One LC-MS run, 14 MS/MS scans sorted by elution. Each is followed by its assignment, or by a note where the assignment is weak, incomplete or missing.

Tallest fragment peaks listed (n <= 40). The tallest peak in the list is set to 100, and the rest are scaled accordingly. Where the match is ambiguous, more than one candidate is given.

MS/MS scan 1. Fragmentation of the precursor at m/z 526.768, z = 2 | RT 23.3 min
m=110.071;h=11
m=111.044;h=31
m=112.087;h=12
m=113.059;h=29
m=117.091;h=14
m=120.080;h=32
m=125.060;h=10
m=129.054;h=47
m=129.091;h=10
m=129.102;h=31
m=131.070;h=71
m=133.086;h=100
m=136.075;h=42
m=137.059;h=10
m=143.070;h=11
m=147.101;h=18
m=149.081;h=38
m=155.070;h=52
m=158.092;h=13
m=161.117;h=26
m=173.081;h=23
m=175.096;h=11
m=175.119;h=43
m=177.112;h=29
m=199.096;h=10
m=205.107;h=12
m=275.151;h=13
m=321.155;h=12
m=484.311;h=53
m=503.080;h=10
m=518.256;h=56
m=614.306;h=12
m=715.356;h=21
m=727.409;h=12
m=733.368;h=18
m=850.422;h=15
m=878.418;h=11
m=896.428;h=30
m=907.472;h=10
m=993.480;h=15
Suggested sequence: RYFFTYR
How sure: 0.99
Also possible: none
Labelled peaks: 175.12 (y1+), 733.37 (y5+), 896.43 (y6+), 614.31 (b4+), 715.36 (b5+), 878.42 (b6+), 158.09 (y1-NH3+), 321.16 (y2-NH3+), 850.42 (a6+), 518.26 (parent-NH3++), 112.09 (imm(R-NH3)), 120.08 (imm(F)), 136.08 (imm(Y))

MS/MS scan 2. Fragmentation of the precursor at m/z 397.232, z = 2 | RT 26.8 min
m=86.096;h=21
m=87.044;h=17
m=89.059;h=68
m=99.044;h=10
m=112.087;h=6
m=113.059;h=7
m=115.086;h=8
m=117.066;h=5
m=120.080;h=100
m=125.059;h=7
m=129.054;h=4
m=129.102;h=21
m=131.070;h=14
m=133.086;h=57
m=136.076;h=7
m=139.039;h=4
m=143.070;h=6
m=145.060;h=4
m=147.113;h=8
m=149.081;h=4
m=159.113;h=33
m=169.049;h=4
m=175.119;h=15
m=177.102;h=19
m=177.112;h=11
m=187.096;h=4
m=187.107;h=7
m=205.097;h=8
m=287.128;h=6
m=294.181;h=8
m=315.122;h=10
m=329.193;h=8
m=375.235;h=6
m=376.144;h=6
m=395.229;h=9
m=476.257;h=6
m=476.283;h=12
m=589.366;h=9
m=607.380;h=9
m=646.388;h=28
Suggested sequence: FGLTSIR
How sure: 0.98
Also possible: none
Labelled peaks: 175.12 (y1+), 375.24 (y3+), 476.28 (y4+), 589.37 (y5+), 646.39 (y6+), 205.10 (b2+), 177.10 (a2+), 86.10 (imm(L/I)), 112.09 (imm(R-NH3)), 120.08 (imm(F))

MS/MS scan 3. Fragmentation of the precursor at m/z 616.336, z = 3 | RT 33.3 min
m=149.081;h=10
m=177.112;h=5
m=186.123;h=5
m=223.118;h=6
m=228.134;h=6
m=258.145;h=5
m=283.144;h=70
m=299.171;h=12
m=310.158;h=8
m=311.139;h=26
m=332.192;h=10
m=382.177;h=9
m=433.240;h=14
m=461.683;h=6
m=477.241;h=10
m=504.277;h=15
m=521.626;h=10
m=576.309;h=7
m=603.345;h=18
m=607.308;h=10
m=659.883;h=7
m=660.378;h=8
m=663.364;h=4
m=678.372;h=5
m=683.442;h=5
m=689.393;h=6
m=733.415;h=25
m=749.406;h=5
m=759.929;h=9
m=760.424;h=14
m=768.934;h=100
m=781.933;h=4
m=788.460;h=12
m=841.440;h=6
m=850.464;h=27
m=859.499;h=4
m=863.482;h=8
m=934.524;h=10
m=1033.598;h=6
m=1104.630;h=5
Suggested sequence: FYAFGRVFAGKVATGQK
How sure: 0.99
Also possible: none
Labelled peaks: 332.19 (y3+), 433.24 (y4+), 504.28 (y5+), 603.35 (y6+), 788.46 (y8+), 859.50 (y9+), 659.88 (y13++), 733.42 (y14++), 768.93 (y15++), 850.46 (y16++), 311.14 (b2+), 382.18 (b3+), 841.44 (b7+), 258.15 (y2-NH3+), 759.93 (y15-H2O++), 760.42 (y15-NH3++), 663.36 (b12-H2O++), 749.41 (b14-H2O++), 283.14 (a2+), 186.12 (GK internal)

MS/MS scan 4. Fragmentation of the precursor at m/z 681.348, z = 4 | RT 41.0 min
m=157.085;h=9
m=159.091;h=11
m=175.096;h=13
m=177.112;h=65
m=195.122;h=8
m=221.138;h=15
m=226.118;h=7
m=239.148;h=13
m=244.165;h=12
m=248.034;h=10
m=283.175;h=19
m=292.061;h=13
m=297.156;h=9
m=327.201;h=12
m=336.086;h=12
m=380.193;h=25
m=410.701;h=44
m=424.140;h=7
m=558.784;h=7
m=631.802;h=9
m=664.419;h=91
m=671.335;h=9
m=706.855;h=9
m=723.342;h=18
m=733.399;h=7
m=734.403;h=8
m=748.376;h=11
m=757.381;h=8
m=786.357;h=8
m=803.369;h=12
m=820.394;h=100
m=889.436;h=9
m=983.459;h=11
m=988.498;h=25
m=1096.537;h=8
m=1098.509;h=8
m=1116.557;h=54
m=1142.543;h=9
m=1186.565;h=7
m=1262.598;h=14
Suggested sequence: AGYGPRWTVQPAGATLLYPGQNNYK
How sure: 0.90
Also possible: none
Labelled peaks: 723.34 (y6+), 820.39 (y7+), 410.70 (y7++), 983.46 (y8+), 1096.54 (y9+), 889.44 (b8+), 988.50 (b9+), 1116.56 (b10+), 558.78 (b10++), 671.34 (b13++), 706.86 (b14++), 757.38 (b15++), 803.37 (y7-NH3+), 748.38 (b15-H2O++), 226.12 (QP internal), 297.16 (QPA internal), 159.09 (imm(W))

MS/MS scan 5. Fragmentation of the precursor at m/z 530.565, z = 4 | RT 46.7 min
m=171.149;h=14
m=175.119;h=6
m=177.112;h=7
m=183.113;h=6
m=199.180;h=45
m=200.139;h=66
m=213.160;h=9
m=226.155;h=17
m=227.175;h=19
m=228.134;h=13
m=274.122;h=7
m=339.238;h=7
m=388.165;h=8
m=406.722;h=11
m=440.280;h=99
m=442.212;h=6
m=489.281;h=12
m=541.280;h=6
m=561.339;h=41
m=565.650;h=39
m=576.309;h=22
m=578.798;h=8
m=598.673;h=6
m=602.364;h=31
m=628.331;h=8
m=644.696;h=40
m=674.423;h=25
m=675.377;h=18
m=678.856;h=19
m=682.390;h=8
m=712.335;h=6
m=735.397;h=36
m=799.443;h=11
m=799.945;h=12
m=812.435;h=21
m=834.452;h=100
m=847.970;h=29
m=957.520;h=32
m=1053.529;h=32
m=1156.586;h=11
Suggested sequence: LLVVPKLTVC(cam)ALHVTQTAR
How sure: 0.99
Also possible: none
Labelled peaks: 175.12 (y1+), 576.31 (y5+), 675.38 (y6+), 812.44 (y7+), 406.72 (y7++), 1156.59 (y10+), 578.80 (y10++), 628.33 (y11++), 678.86 (y12++), 735.40 (y13++), 799.44 (y14++), 847.97 (y15++), 565.65 (y15+++), 598.67 (y16+++), 227.18 (b2+), 199.18 (a2+), 339.24 (PKL internal), 799.95 (y14++ isotope)

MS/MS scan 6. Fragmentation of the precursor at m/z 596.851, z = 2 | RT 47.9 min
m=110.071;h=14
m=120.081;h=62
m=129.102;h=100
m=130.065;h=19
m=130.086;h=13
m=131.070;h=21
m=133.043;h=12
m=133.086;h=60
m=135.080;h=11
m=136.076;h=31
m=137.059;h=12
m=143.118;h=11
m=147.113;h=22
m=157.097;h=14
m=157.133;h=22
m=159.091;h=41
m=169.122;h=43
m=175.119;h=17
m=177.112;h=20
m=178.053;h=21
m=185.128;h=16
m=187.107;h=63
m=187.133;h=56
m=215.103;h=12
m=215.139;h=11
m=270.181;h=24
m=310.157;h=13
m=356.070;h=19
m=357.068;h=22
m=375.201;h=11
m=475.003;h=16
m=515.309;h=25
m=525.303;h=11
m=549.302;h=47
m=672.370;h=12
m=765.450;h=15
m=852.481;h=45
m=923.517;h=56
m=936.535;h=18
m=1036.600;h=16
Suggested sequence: GVIASSFGTLLK
How sure: 0.90
Also possible: none
Labelled peaks: 147.11 (y1+), 765.45 (y7+), 852.48 (y8+), 923.52 (y9+), 1036.60 (y10+), 157.10 (b2+), 270.18 (b3+), 130.09 (y1-NH3+), 129.10 (a2+), 120.08 (imm(F))

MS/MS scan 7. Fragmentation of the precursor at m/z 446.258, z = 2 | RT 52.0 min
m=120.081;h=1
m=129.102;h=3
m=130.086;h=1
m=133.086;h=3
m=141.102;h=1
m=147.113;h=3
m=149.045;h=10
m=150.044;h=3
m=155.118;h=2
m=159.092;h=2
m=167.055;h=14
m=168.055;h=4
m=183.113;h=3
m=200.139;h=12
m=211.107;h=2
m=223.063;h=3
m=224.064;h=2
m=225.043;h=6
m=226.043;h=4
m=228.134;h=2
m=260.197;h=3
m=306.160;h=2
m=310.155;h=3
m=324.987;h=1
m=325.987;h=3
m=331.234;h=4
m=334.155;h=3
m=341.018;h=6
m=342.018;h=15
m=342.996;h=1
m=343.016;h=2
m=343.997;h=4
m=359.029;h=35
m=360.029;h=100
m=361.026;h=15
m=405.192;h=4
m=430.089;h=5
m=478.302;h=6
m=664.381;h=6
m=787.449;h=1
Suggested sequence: NLWFALK
How sure: 0.90
Also possible: none
Labelled peaks: 147.11 (y1+), 260.20 (y2+), 331.23 (y3+), 478.30 (y4+), 664.38 (y5+), 228.13 (b2+), 129.10 (y1-H2O+), 130.09 (y1-NH3+), 211.11 (b2-NH3+), 200.14 (a2+), 120.08 (imm(F)), 159.09 (imm(W))

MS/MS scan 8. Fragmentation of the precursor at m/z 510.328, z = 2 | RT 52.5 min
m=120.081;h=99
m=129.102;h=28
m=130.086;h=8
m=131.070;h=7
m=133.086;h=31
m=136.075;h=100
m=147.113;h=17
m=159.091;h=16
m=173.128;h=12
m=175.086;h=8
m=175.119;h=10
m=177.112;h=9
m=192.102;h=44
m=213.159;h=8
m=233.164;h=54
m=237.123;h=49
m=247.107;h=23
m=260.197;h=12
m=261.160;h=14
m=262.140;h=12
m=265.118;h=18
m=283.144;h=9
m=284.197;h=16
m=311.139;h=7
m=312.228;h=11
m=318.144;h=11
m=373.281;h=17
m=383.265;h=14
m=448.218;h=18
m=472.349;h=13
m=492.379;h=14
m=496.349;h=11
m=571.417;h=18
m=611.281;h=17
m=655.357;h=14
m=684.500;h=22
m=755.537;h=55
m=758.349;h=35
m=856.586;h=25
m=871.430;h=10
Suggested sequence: YTALVVLLK
How sure: 0.99
Also possible: none
Labelled peaks: 147.11 (y1+), 260.20 (y2+), 373.28 (y3+), 472.35 (y4+), 571.42 (y5+), 684.50 (y6+), 755.54 (y7+), 856.59 (y8+), 265.12 (b2+), 129.10 (y1-H2O+), 130.09 (y1-NH3+), 247.11 (b2-H2O+), 318.14 (b3-H2O+), 237.12 (a2+), 213.16 (LV internal), 284.20 (ALV internal), 312.23 (LVV internal), 383.27 (ALVV internal), 136.08 (imm(Y))

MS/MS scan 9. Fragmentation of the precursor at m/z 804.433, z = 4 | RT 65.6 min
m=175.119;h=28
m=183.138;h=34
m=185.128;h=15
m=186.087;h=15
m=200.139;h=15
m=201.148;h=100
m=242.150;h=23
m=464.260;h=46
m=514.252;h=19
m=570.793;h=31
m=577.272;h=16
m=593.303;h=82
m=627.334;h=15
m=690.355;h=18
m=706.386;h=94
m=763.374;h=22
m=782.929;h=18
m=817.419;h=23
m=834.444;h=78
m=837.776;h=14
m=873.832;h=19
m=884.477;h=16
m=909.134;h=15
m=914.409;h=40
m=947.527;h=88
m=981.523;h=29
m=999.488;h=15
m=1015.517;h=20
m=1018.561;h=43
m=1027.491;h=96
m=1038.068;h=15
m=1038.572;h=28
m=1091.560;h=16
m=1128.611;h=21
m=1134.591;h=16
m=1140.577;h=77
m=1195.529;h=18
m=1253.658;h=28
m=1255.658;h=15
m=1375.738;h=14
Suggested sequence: EQWRADGALLLMEAKKENIALQLEAAFR
How sure: 0.90
Also possible: none
Labelled peaks: 175.12 (y1+), 464.26 (y4+), 593.30 (y5+), 706.39 (y6+), 834.44 (y7+), 947.53 (y8+), 1018.56 (y9+), 981.52 (y17++), 1038.07 (y18++), 914.41 (b8+), 1027.49 (b9+), 514.25 (b9++), 1140.58 (b10+), 570.79 (b10++), 1253.66 (b11+), 627.33 (b11++), 1134.59 (b20++), 817.42 (y7-NH3+), 185.13 (AL internal), 200.14 (AK internal), 242.15 (LQ internal), 1038.57 (y18++ isotope)

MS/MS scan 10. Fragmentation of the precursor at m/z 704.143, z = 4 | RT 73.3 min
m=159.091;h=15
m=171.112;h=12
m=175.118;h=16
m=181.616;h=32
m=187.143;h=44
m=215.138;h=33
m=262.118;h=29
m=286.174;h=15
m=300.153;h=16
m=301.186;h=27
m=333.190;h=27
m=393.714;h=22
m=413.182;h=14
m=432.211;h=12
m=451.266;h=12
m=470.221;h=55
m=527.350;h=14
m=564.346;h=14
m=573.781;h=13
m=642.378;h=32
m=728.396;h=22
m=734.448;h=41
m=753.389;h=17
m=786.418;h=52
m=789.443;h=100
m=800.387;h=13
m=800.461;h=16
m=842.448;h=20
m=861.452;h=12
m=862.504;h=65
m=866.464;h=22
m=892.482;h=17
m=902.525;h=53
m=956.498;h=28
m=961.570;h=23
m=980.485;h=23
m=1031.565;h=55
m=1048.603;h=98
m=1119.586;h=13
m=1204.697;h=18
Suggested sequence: GELKWADAKSVKAAIDVEIFDLLGPK
How sure: 0.90
Also possible: none
Labelled peaks: 301.19 (y3+), 527.35 (y5+), 642.38 (y6+), 789.44 (y7+), 902.53 (y8+), 1031.57 (y9+), 300.15 (b3+), 800.39 (b7+), 728.40 (b14++), 842.45 (b16++), 956.50 (b18++), 159.09 (imm(W))
Likely interfering peptide: GFGVSVQGIIIYR (2+), giving 175.12 (y1+), 262.12 (b3+), 564.35 (y4+), 734.45 (y6+), 862.50 (y7+), 961.57 (y8+), 1048.60 (y9+), 1204.70 (y11+)

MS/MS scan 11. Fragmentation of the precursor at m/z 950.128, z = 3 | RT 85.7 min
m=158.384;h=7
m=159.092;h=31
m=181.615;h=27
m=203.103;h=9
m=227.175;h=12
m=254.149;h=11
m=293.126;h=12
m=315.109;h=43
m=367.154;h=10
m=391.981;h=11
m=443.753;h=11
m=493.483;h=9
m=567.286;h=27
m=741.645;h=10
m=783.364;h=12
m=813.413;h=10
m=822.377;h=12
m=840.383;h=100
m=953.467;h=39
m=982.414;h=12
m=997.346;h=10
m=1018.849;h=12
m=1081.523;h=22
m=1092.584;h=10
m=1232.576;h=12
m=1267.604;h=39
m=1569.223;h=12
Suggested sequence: ILNTSYMVGITDC(cam)IWQLGTDFGTSR
How sure: 0.90
Also possible: none
Labelled peaks: 567.29 (y5+), 783.36 (y7+), 840.38 (y8+), 953.47 (y9+), 1081.52 (y10+), 1267.60 (y11+), 227.18 (b2+), 1092.58 (b10+), 822.38 (y8-H2O+), 159.09 (imm(W))

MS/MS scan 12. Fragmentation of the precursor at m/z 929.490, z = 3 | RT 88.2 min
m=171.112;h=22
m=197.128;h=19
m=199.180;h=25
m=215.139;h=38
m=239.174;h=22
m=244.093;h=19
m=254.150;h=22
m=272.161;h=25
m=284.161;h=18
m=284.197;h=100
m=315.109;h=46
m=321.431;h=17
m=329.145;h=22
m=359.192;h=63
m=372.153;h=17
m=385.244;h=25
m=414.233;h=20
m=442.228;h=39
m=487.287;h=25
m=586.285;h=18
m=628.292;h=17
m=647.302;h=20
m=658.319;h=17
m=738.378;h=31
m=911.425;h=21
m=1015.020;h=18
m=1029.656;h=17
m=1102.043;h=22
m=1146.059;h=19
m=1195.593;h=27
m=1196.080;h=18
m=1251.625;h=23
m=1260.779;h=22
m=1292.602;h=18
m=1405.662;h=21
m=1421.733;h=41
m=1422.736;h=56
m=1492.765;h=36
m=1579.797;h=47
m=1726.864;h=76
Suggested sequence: GLILTSSSSTIFSAGLDILEMYKPDK
How sure: 0.90
Also possible: none
Labelled peaks: 359.19 (y3+), 487.29 (y4+), 1251.63 (y10+), 1421.73 (y12+), 1492.77 (y13+), 1579.80 (y14+), 1726.86 (y15+), 1195.59 (y22++), 171.11 (b2+), 284.20 (b3+), 1422.74 (b15+), 738.38 (y13-NH3++), 197.13 (LT-H2O internal), 215.14 (LT internal)

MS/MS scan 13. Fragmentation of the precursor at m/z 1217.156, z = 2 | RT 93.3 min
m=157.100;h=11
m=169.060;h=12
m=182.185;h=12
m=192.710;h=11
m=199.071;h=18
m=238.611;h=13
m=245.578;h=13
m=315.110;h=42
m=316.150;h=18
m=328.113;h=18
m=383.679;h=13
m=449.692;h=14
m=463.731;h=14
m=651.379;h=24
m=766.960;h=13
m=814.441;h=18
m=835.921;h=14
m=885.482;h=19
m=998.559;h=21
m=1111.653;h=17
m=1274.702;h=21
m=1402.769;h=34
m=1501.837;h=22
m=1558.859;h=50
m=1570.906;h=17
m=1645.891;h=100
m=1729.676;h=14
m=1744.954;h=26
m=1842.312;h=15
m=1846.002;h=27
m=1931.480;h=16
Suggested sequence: SLTTGQTVSGVQYLLAYLSYIR
How sure: 0.99
Also possible: none
Labelled peaks: 651.38 (y5+), 814.44 (y6+), 885.48 (y7+), 998.56 (y8+), 1111.65 (y9+), 1274.70 (y10+), 1402.77 (y11+), 1501.84 (y12+), 1558.86 (y13+), 1645.89 (y14+), 1744.95 (y15+), 1846.00 (y16+)

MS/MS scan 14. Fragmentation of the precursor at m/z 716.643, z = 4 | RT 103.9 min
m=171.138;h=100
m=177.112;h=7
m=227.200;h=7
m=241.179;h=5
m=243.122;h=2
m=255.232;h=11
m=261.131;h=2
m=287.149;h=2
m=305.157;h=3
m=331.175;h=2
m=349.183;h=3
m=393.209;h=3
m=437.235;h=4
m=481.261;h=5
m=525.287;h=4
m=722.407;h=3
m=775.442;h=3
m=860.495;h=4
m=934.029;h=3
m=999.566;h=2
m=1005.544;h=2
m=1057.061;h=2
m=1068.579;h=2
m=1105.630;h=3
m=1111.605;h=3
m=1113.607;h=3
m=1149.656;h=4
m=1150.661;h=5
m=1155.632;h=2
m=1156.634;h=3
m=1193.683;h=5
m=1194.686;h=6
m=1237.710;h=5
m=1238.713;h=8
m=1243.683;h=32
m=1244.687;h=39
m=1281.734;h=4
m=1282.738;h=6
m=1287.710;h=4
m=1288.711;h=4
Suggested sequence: SGPPSVLIDMFGISARHVVNAVNEILK
How sure: 0.60
Also possible: none
Labelled peaks: 775.44 (y14++), 860.50 (y16++), 934.03 (y17++), 1057.06 (y19++), 1113.61 (y20++)

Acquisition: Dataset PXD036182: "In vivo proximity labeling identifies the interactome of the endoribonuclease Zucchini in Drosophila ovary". This sample is of Drosophila melanogaster origin. TurboID proximity labeling in Drosophila ovaries was used to map the proximal proteome of the piRNA biogenesis endoribonuclease Zucchini (Zuc). Biotinylated peptides from ovaries expressing Zuc-TurboID were compared with a control TurboID construct, here a nuclear export signal (NES) TurboID. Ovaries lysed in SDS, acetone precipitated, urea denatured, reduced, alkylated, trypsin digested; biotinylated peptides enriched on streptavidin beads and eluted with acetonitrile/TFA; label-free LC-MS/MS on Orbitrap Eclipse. The sample: material: ovary; extract: streptavidin-enriched biotinylated peptides. The protein sample was treated with trypsin for digestion. Note that the data were acquired on Orbitrap Eclipse with HCD fragmentation.